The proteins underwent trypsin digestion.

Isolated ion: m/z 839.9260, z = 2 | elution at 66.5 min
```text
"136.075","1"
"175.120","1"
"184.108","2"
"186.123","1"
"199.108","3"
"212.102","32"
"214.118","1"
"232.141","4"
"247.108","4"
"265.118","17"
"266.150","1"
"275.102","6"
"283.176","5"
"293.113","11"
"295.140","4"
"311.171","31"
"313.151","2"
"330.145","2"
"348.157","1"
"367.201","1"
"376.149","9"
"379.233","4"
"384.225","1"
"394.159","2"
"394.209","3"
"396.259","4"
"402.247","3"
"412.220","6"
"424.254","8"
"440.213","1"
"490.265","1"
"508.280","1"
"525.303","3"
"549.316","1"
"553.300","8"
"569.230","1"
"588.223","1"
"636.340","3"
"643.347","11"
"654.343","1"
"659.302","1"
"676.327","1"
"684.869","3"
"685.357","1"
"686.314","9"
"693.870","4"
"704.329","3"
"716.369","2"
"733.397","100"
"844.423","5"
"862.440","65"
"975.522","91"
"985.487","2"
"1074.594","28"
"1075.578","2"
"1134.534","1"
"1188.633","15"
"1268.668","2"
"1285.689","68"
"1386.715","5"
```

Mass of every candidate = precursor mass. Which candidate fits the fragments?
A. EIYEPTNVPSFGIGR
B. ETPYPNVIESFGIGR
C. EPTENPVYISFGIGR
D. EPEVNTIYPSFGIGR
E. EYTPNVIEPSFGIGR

Option E: EYTPNVIEPSFGIGR. b and y ions matched in the spectrum: 7 for A, 6 for B, 5 for C, 7 for D and 17 for E.

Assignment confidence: firm, 99%
Annotation: y7 at 733.397 | y9 at 975.522 | y12 at 1285.689 | y8 at 862.440 | internal-PN at 212.102 | internal-PNV at 311.171 | y10 at 1074.594 | a2 at 265.118 | y11 at 1188.633 | y12 2+ at 643.347 | b2 at 293.113 | b6-H2O at 686.314 | b3-H2O at 376.149 | internal-PNVI at 424.254 | internal-PNVIE at 553.300 | internal-TPNV at 412.220 | b2-H2O at 275.102 | y8-H2O at 844.423 | y13 2+ at 693.870 | internal-TPN-H2O at 295.140 | y2 at 232.141 | y13-H2O 2+ at 684.869 | y6 at 636.340 | y4 at 402.247 | b6 at 704.329 | internal-TP at 199.108 | b3 at 394.159 | internal-TPN at 313.151 | internal-PN-CO at 184.108 | y12-NH3 at 1268.668 | y7-NH3 at 716.369 | imm Y at 136.075 | y5 at 549.316 | a6 at 676.327 | internal-NV at 214.118 | b5-NH3 at 588.223 | internal-NV-CO at 186.123 | y13-NH3 2+ at 685.357 | y7 2+ at 367.201 | y1 at 175.120